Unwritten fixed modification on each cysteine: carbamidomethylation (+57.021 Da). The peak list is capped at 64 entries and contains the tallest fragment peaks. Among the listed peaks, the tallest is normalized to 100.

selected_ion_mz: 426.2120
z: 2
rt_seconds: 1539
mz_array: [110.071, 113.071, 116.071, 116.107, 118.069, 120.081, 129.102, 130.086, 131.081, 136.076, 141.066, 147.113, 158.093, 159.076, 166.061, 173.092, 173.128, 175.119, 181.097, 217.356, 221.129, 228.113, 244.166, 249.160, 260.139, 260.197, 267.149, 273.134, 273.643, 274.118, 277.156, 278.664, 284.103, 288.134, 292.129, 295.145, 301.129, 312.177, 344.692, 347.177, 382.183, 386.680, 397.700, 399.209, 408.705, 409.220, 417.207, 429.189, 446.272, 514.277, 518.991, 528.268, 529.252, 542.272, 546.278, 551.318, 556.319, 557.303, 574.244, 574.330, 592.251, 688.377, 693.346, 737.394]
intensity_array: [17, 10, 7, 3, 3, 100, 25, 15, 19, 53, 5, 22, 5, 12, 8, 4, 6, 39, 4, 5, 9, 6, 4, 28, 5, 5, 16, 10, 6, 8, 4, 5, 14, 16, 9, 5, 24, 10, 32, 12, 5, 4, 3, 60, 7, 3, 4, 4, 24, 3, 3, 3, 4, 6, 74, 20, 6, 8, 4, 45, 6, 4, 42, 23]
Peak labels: 175.119 y1 +R, 312.177 y2 +H, 399.209 y3 +S, 546.278 y4 +F, 273.643 y4++, 693.346 y5 +F, 347.177 y5++, 397.700 y6++ +T, 159.076 b2 +GT, 158.093 y1-NH3, 382.183 y3-NH3, 528.268 y4-H2O, 529.252 y4-NH3, 141.066 b2-H2O, 288.134 b3-H2O, 131.081 a2, 417.207 precursor-H2O++, 267.149 internal-FF-CO, 295.145 internal-FF, 110.071 imm H, 120.081 imm F
Best match: GTFFSHR
Confidence: secure, 99%
Modifications: none
Chemical formula: C39H54N12O10
Mass error: +1.0 ppm
Matched intensity: 48%
Bond coverage: 6 of 6
Taxon: Phaffia rhodozyma

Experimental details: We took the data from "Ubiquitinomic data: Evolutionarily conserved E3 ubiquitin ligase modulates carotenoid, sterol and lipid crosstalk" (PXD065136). Sampled organism(s): Phaffia rhodozyma. Peptides were generated by digestion with trypsin. Instrument = Q Exactive HF-X; fragmentation = HCD.